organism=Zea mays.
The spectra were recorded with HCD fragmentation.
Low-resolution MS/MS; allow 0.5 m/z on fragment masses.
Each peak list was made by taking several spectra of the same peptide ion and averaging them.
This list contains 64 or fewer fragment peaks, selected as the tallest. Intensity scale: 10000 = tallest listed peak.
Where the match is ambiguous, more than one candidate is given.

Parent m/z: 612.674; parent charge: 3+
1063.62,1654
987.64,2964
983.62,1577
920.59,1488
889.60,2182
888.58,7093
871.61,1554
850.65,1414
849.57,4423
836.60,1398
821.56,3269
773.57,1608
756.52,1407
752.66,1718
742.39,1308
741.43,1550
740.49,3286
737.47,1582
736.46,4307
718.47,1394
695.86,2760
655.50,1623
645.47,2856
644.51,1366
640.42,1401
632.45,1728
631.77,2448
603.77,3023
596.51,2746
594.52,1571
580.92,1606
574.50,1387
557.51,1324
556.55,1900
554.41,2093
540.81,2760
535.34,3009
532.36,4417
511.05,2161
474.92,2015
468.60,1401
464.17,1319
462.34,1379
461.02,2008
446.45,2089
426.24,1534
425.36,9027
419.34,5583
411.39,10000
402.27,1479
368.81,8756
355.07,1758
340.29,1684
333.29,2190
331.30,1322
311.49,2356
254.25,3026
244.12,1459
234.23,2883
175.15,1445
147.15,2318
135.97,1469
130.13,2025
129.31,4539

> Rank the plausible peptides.
#1 IRQHSGGLVDQAQLVSK - 99%

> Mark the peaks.
425.36: b8^2, 368.81: b7^2, 888.58: y8, 849.57: b8, 532.36: b10^2, 736.46: b7, 535.34: b4, 987.64: y9, 234.23: y2, 645.47: y6, 695.86: b13^2, 596.51: b11^2, 147.15: y1, 333.29: y3, 889.60: y8 iso1, 446.45: y4, 474.92: b9^2, 752.66: b14^2, 340.29: b6^2, 1063.62: b10, 773.57: y7, 737.47: b7 iso1, 135.97: b2^2, 850.65: b8 iso1, 756.52: y7-NH3, 836.60: b16-H2O^2, 718.47: b7-H2O, 574.50: y5

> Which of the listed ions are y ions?
y1, y2, y3, y4, y5, y6, y7, y8 and y9.

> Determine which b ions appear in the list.
b2, b4, b6, b7, b8, b9, b10, b11, b13 and b14.

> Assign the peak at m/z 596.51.
The signal at m/z 596.51 is annotated b11^2: the first 11 residues (IRQHSGGLVDQ), charge 2+.